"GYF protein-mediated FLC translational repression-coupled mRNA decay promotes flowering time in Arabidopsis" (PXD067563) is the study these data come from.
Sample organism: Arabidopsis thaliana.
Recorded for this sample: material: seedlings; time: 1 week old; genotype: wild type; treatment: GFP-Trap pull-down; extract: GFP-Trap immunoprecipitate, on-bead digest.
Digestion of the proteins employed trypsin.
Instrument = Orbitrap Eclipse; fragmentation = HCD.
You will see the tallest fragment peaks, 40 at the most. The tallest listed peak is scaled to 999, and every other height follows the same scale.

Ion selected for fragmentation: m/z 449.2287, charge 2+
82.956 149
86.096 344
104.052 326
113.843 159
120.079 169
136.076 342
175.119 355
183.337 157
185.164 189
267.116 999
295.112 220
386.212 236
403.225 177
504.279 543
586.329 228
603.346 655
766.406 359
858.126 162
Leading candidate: MYVTLDR
ID confidence: firm, 99%
Formula: C39H64N10O12S
Calculated mass: 896.4426 Da
Error: +0.3 ppm
Backbone bonds with an ion: 5 of 6
Neutral mass: 896.443 Da
Fragment annotation: a2+ 267.116 | y5+ 603.346 | y4+ 504.279 | y6+ 766.406 | y1+ 175.119 | imm. L/I 86.096 | imm. Y 136.076 | imm. M 104.052 | y5-NH3+ 586.329 | b2+ 295.112 | y3+ 403.225